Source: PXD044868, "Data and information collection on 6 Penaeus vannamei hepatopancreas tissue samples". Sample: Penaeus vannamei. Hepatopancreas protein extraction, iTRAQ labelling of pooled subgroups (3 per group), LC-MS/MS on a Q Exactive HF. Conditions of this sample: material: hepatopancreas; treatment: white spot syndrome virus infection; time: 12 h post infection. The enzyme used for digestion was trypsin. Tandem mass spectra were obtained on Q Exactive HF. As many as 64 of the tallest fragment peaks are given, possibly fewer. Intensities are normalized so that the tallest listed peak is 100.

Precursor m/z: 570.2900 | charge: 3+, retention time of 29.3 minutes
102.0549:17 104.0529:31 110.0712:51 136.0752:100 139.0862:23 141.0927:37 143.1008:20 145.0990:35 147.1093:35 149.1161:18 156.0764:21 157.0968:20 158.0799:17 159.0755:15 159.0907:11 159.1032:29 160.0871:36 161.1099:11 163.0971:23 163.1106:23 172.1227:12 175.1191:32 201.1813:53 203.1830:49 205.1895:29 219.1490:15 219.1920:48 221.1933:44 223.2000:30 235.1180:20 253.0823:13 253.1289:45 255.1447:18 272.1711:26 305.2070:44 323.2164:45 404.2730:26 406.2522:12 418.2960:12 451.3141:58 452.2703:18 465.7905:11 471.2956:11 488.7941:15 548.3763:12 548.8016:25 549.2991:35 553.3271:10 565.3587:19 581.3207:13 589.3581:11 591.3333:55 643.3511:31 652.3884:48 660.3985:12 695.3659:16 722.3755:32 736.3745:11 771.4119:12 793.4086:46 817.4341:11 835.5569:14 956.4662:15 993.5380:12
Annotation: 102.0549 (immonium E) | 175.1191 (y1) | 255.1447 (y2-NH3) | 272.1711 (y2) | 553.3271 (a2) | 581.3207 (b2) | 643.3511 (y6) | 695.3659 (b3) | 771.4119 (y7)
Leading candidate: (itraq8)-FENENQGSNLPR
ID confidence: 90%
Runners-up: nothing close
Modifications: an iTRAQ 8-plex tag on the N-terminus
Elemental formula: C65[13C]7H113N22[15N]O25
Precursor mass error: -0.1 ppm
Explained intensity: 10%
Cleavages seen: 6 of 11
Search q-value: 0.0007
Precursor neutral mass: 1707.848 Da